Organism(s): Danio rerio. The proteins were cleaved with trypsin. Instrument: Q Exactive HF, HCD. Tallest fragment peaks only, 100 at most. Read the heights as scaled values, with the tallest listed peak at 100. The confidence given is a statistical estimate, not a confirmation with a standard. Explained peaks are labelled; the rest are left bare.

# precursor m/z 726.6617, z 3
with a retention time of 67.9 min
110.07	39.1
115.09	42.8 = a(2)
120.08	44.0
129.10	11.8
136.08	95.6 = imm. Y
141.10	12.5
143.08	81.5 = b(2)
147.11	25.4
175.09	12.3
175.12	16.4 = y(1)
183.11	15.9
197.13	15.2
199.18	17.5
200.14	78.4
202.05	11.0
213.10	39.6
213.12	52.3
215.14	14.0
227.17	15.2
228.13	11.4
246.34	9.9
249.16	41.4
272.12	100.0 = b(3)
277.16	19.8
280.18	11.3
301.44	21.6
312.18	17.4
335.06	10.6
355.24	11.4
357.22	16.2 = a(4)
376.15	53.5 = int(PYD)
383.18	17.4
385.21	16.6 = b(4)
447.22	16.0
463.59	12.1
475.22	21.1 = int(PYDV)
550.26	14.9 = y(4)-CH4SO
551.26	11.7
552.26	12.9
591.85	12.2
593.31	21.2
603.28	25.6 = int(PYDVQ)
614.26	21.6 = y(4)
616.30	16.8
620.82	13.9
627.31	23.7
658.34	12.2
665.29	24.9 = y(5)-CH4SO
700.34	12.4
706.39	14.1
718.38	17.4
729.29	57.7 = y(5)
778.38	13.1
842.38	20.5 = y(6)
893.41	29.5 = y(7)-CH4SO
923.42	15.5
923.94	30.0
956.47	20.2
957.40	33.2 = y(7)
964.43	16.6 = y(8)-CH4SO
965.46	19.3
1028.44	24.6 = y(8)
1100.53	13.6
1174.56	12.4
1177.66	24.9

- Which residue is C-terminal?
  That is arginine (R).

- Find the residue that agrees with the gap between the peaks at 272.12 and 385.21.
  The residue matching the gap of 113.09 is leucine or isoleucine (L/I), residue mass 113.08.

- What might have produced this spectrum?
  AAEIPYDVQYADIDYM[+15.9949]ER
How sure: 99%

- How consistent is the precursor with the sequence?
  Calc. m/z 726.6614, error +0.4 ppm.